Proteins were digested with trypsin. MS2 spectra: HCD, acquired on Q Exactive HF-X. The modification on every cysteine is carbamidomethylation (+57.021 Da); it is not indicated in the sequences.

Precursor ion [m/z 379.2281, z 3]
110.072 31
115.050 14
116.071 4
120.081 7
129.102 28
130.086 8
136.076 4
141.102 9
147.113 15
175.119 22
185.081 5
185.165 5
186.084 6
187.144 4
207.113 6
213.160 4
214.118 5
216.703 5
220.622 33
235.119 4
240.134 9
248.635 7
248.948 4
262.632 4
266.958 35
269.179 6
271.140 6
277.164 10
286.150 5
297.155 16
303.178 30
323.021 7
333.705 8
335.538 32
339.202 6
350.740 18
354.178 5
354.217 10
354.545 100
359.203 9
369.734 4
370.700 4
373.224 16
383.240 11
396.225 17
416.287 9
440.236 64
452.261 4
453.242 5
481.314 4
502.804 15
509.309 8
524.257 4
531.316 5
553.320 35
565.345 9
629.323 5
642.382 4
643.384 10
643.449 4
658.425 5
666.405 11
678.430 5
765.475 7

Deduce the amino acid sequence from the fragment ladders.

The uncharged mass of the precursor at m/z 379.2281 (3+) is 1134.662 Da.

The y-ion series, read from the C-terminus, with a start of 19.018 (water plus a proton):
y1 175.119: +156.101 = R
y2 303.178: +128.059 = Q
y3 440.236: +137.058 = H
y4 553.320: +113.084 = L/I
y5 666.405: +113.085 = L/I
y6 765.475: +99.070 = V
Whole peptide (MH+) minus the last y ion: 370.19 = unidentified residues

Together the steps give (370.19 Da)VLLHQR, with each open stretch written as its mass. L stands for leucine or isoleucine, which have the same mass.

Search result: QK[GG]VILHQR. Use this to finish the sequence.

QK[GG] accounts for the 370.19 gap (calc. 370.196).
The whole peptide comes to 1134.662 Da, against 1134.662 measured.

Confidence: 99%
Marked peaks:
- 110.072: imm(H)
- 175.119: y1
- 220.622: y3++
- 277.164: y4++
- 286.150: y2-NH3
- 303.178: y2
- 333.705: y5++
- 354.178: b2-NH3
- 373.224: precursor-H2O+++
- 383.240: y6++
- 440.236: y3
- 452.261: b3-H2O
- 453.242: b3-NH3
- 553.320: y4
- 565.345: b4-H2O
- 666.405: y5
- 678.430: b5-H2O
- 765.475: y6